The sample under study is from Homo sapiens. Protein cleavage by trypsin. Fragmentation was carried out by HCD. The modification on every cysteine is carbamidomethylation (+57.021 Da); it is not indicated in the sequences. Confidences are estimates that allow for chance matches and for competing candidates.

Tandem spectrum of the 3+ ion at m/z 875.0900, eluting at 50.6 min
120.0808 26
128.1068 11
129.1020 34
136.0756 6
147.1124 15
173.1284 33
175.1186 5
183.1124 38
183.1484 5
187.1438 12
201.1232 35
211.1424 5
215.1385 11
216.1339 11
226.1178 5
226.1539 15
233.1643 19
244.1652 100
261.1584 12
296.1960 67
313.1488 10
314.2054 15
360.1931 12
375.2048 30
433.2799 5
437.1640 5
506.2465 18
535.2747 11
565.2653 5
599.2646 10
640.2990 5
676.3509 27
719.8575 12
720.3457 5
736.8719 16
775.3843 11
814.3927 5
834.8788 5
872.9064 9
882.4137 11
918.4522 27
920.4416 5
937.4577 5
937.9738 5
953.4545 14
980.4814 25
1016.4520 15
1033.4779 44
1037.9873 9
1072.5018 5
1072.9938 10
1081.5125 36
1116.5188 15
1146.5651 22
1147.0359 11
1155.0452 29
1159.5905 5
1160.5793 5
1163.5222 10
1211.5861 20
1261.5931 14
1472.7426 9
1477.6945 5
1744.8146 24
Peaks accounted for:
147.1124 → y1
244.1652 → y2
375.2048 → y3
506.2465 → y4
676.3509 → y6
918.4522 → y8
1033.4779 → y9
1146.5651 → y10
1261.5931 → y11
1744.8146 → y16
872.9064 → y16++
980.4814 → y18++
1037.9873 → y19++
1081.5125 → y20++
1155.0452 → y21++
1211.5861 → y22++
201.1232 → b2
314.2054 → b3
129.1020 → y1-H2O
226.1539 → y2-H2O
1016.4520 → y9-NH3
565.2653 → y10-NH3++
1072.5018 → y20-H2O++
1072.9938 → y20-NH3++
183.1124 → b2-H2O
296.1960 → b3-H2O
173.1284 → a2
183.1484 → PL-CO internal
187.1438 → TL-CO internal
211.1424 → PL internal
215.1385 → TL internal
216.1339 → SK internal
233.1643 → LF-CO internal
261.1584 → LF internal
437.1640 → FSDS internal
599.2646 → PLGSED internal
120.0808 → immonium F
Candidate: VTLFSDSKPLGSEDIDNQGLMMPK isolated at M+1
ID confidence: high, 90%
Other contenders: none close
Chemical formula: C113H184N28O39S2
Monoisotopic mass: 2621.2717 Da
Matched intensity: 79%
Stretches of unproven order: V1-T2, S7-K8, P9-E13, N17-Q18, G19-L20